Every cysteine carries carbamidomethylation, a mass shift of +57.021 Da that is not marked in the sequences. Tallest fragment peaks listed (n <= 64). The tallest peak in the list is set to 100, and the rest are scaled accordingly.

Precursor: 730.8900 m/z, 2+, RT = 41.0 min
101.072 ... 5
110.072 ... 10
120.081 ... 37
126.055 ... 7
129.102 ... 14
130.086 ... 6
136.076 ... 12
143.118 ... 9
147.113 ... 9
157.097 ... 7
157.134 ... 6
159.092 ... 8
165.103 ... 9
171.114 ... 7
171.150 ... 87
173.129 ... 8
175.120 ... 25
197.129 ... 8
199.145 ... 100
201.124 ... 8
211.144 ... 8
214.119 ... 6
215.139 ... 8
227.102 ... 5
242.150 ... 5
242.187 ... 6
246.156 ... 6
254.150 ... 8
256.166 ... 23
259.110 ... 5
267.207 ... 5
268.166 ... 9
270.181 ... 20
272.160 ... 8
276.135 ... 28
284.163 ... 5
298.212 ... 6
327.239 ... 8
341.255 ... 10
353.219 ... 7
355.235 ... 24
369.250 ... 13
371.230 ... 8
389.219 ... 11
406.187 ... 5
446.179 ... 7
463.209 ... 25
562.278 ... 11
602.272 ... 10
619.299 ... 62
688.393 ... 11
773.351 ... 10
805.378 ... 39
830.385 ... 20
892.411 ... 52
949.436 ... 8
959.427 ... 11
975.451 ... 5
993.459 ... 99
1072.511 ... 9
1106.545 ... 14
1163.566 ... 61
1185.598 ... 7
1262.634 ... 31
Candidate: VVVGITSWGVGCAR - near certain, 99%
PTMs: only the fixed ones
Chemical formula: C64H105N19O18S
Calculated monoisotopic mass: 1459.7606 Da
Error: +3.3 ppm
Share of listed intensity explained: 74%
Bonds covered: 12 of 13
Source protein: Acrosin (ACR, P10323)
Neutral mass: 1459.765 Da
Ions assigned: b(2) 199.145 | y(9) 993.459 | a(2) 171.150 | y(6) 619.299 | y(11) 1163.566 | y(8) 892.411 | y(7) 805.378 | y(12) 1262.634 | y(4) 463.209 | y(1) 175.120 | b(4) 355.235 | int(VVG) 256.166 | int(VGI) 270.181 | int(VG-CO) 129.102 | y(10) 1106.545 | int(VVGI) 369.250 | y(5) 562.278 | y(6)-NH3 602.272 | int(GI-CO) 143.118 | imm. W 159.092 | int(IT-H2O) 197.129 | a(4) 327.239 | int(IT) 215.139 | int(VGIT) 371.230 | int(GIT-H2O) 254.150 | int(GIT) 272.160 | int(GI) 171.114 | y(4)-NH3 446.179 | int(VG) 157.097 | b(3) 298.212 | y(2) 246.156 | int(GVG) 214.119 | y(9)-H2O 975.451 | y(3) 406.187

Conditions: Sample origin: Homo sapiens. The sample: material: ejaculated spermatozoa. Fragmentation method: HCD.